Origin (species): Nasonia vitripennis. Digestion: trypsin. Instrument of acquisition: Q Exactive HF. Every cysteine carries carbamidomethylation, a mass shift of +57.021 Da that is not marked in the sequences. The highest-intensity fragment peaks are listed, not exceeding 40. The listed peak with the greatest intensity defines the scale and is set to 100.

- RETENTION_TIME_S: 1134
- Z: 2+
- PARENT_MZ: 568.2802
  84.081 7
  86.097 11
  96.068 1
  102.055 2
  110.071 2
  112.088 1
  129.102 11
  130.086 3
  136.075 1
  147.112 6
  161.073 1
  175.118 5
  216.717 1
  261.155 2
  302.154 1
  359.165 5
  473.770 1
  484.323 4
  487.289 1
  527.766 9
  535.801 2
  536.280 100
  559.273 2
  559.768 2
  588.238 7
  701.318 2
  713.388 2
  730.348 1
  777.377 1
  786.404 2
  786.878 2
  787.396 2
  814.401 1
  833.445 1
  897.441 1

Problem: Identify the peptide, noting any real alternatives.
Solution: RSDNDLIM(+15.99)R (0.99)

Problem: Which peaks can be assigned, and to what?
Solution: y1 (175.12), b3 (359.17), b5 (588.24), b6 (701.32), b7 (814.40), y4-CH4SO (484.32), y6-CH4SO (713.39), b8-CH4SO (897.44), a7 (786.40), precursor-CH4SO++ (536.28), precursor-H2O++ (559.27), precursor-NH3++ (559.77), L/I immonium (86.10), R-NH3 immonium (112.09)

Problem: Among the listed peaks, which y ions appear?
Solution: y1.

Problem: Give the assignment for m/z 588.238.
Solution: What appears at m/z 588.238 is b5, namely the first 5 residues (RSDND), charge 1+.

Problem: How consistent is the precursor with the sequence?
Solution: Referenced to the computed m/z of 568.2799, the error is +0.6 ppm.